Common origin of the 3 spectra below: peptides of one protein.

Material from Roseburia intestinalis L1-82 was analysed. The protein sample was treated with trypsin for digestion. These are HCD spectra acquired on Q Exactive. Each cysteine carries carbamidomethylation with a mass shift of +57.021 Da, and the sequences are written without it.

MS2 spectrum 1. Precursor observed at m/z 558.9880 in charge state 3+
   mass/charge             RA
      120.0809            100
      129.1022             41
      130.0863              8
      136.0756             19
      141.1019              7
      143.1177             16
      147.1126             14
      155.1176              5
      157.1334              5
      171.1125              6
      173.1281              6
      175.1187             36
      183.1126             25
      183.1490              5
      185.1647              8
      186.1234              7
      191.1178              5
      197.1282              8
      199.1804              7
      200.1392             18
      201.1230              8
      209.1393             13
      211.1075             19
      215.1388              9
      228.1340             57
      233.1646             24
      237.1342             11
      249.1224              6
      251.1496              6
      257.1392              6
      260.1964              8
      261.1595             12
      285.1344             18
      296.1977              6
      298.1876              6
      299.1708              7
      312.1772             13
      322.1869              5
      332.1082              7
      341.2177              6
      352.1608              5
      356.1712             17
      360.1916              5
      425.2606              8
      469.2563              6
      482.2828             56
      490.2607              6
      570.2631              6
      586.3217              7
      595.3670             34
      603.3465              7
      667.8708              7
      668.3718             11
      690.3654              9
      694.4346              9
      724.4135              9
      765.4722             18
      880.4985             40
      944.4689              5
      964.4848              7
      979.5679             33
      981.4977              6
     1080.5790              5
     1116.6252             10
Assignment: LNIAFHVDAVIGIHR [99%]
Marked peaks: 175.1187: y(1); 312.1772: y(2); 425.2606: y(3); 482.2828: y(4); 595.3670: y(5); 298.1876: y(5) 2+; 694.4346: y(6); 765.4722: y(7); 880.4985: y(8); 979.5679: y(9); 1116.6252: y(10); 667.8708: y(12) 2+; 724.4135: y(13) 2+; 228.1340: b(2); 341.2177: b(3); 1080.5790: b(10); 211.1075: b(2)-NH3; 964.4848: b(9)-NH3; 200.1392: a(2); 143.1177: int AV-CO; 171.1125: int AV; 209.1393: int HV-CO; 237.1342: int HV; 251.1496: int IH; 257.1392: int FH-CO; 285.1344: int FH; 299.1708: int NIA; 352.1608: int HVD; 356.1712: int AFH; 469.2563: int IAFH; 120.0809: Imm-F; 668.3718: y(12) 2+ 13C

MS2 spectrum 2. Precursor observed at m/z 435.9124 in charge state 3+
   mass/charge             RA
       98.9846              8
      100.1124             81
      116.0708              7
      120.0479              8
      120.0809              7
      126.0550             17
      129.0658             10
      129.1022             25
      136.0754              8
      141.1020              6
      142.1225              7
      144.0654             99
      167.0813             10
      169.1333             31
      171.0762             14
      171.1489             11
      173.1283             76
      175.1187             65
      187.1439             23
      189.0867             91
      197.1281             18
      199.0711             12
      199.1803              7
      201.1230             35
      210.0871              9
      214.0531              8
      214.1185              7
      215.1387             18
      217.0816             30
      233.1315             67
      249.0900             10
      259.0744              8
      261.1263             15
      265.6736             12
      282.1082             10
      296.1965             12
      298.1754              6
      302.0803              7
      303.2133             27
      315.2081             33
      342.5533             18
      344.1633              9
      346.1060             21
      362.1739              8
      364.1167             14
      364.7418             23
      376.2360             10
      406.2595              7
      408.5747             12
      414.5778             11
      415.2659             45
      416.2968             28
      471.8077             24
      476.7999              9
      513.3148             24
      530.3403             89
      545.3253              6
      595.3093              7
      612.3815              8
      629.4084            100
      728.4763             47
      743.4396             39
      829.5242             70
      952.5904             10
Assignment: DTM(+15.99)ITVVNLKR [99%]
Marked peaks: 175.1187: y(1); 303.2133: y(2); 416.2968: y(3); 530.3403: y(4); 265.6736: y(4) 2+; 629.4084: y(5); 315.2081: y(5) 2+; 728.4763: y(6); 364.7418: y(6) 2+; 829.5242: y(7); 415.2659: y(7) 2+; 471.8077: y(8) 2+; 545.3253: y(9) 2+; 217.0816: b(2); 364.1167: b(3); 513.3148: y(4)-NH3; 612.3815: y(5)-NH3; 406.2595: y(7)-H2O 2+; 199.0711: b(2)-H2O; 346.1060: b(3)-H2O; 189.0867: a(2); 414.5778: p-CH4SO 3+; 173.1283: int TV-CO; 187.1439: int IT-CO; 197.1281: int IT-H2O; 201.1230: int TV; 214.1185: int VN; 215.1387: int IT; 233.1315: int M(+15.99)I-CO; 249.0900: int TM(+15.99); 261.1263: int M(+15.99)I; 344.1633: int TM(+15.99)I-H2O; 362.1739: int TM(+15.99)I

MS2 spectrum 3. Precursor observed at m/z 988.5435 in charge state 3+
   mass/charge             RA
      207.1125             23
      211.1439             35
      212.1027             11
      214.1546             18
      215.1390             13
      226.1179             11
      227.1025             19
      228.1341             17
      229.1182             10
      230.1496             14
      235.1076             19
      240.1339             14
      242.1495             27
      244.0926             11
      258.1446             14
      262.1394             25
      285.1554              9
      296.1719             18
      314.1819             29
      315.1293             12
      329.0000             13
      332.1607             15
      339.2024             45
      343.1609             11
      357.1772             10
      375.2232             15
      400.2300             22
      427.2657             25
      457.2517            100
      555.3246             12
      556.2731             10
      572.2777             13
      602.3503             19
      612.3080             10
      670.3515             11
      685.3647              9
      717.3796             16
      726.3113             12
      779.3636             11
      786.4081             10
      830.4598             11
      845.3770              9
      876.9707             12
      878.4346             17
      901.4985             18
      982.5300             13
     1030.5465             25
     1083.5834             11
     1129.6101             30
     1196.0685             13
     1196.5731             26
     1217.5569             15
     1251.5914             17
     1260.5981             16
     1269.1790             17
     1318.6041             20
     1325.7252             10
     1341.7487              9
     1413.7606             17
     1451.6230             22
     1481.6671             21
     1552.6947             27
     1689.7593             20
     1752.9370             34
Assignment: GKQLGADAQLTKPEIGNLVEAIDNLIDK [99%]
Marked peaks: 262.1394: y(2); 375.2232: y(3); 602.3503: y(5); 717.3796: y(6); 830.4598: y(7); 901.4985: y(8); 1030.5465: y(9); 1129.6101: y(10); 1413.7606: y(13); 1752.9370: y(16); 876.9707: y(16) 2+; 1269.1790: y(24) 2+; 1325.7252: y(25) 2+; 314.1819: b(3); 427.2657: b(4); 555.3246: b(6); 670.3515: b(7); 982.5300: b(10); 1083.5834: b(11); 296.1719: b(3)-H2O; 242.1495: int LGA; 244.0926: int GAD; 285.1554: int IGN; 315.1293: int DAQ; 343.1609: int IDN; 357.1772: int LGAD
Probable co-eluting peptide: YAPIQSGIMVTIHAYTGDQMTLDGPQR (3+, m/z 988.49): 235.1076: b(2); 332.1607: b(3); 400.2300: y(3); 457.2517: y(4); 572.2777: y(5); 685.3647: y(6); 786.4081: y(7); 1217.5569: y(11); 1318.6041: y(12); 1481.6671: y(13); 1689.7593: y(15)

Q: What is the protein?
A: Stage 0 sporulation protein A homolog (cheV, C7G6V9).

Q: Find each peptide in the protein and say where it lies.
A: DTMITVVNLKR (60-70), LNIAFHVDAVIGIHR (92-106), GKQLGADAQLTKPEIGNLVEAIDNLIDK (272-299).

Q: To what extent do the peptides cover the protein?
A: 54 of 302 residues (18%).